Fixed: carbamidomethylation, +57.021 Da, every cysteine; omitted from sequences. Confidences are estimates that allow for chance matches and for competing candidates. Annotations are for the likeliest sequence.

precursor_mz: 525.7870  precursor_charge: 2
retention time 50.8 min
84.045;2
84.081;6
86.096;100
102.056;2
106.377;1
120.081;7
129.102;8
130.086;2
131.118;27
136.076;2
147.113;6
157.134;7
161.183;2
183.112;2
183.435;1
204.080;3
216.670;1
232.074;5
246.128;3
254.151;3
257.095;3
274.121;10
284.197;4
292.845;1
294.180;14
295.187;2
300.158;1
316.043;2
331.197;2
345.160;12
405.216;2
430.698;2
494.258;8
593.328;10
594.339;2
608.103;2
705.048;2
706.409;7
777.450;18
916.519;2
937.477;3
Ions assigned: y1 +K = 147.113; y2 +F = 294.180; y4 +AE = 494.258; y5 +V = 593.328; y6 +I = 706.409; y7 +A = 777.450; y8 +C = 937.477; b2 +IC = 274.121; b3 +A = 345.160; y1-H2O = 129.102; y1-NH3 = 130.086; y3-H2O = 405.216; a2 = 246.128; internal CA-CO = 204.080; internal CA = 232.074; internal AIV = 284.197; imm E-H2O = 84.045; imm K-NH3 = 84.081; imm L/I = 86.096; imm E = 102.056; imm F = 120.081
Best hit: ICAIVAEFK
Confidence: near certain
Modified residues: only the fixed ones; Monoisotopic mass: 1049.5580 Da; Precursor mass error: +1.4 ppm; Matched intensity: 78%; Bond coverage: 7 of 8; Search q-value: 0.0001; Protein match: Cell division protein FtsA (ftsA, O25629); Position in protein: 17-25; Organism: Helicobacter pylori; Neutral mass: 1049.559 Da

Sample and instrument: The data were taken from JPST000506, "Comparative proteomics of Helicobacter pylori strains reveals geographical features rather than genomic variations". Conditions of this sample: organism: Helicobacter pylori. Proteolytic enzyme: trypsin.